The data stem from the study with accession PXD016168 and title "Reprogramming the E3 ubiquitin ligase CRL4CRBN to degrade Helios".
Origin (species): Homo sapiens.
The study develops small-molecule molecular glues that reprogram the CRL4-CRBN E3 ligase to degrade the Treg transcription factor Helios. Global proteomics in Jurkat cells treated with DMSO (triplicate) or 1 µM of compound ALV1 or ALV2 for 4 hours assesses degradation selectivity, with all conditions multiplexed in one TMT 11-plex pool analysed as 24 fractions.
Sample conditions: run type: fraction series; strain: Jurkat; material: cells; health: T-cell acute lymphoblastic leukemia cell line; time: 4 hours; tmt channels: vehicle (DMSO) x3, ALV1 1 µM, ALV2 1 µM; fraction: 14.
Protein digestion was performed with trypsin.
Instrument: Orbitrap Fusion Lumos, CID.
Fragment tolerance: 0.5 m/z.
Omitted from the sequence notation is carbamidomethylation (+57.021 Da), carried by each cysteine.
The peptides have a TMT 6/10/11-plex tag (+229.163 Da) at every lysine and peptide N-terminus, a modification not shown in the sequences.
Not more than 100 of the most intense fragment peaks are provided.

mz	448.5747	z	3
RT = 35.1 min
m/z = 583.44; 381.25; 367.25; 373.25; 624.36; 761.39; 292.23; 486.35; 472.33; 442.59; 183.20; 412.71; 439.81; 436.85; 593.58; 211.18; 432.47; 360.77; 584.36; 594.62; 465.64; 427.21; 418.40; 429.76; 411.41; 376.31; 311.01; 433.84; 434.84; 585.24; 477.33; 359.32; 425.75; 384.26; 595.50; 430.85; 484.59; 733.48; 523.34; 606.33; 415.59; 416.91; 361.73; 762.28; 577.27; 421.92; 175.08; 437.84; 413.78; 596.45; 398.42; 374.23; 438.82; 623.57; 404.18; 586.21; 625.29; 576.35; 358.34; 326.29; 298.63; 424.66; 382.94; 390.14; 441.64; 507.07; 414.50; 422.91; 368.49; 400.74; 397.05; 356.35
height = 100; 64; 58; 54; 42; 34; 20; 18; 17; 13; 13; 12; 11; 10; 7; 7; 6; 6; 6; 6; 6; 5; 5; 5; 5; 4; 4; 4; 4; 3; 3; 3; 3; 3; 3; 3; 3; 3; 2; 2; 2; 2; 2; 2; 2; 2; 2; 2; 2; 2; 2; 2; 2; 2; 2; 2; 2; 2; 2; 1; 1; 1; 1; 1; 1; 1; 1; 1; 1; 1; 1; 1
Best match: CSFHPIPTR, almost certain
Calculated monoisotopic mass: 1342.7019 Da | Share of listed intensity explained: 59% | Backbone bonds with an ion: 5 of 8 | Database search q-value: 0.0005 | Source protein: Probable JmjC domain-containing histone demethylation protein 2C (JMJD1C, Q15652) | Residues: 684-692 | Species: Homo sapiens | Neutral mass: 1342.702 Da
Peaks accounted for: 175.08 y1, 373.25 y3, 486.35 y4, 583.44 y5, 292.23 y5(2+), 360.77 y6(2+), 624.36 b3, 761.39 b4, 381.25 b4(2+), 429.76 b5(2+), 606.33 b3-H2O, 442.59 parent-H2O(3+), 374.23 y3 M+1, 584.36 y5 M+1, 625.29 b3 M+1, 762.28 b4 M+1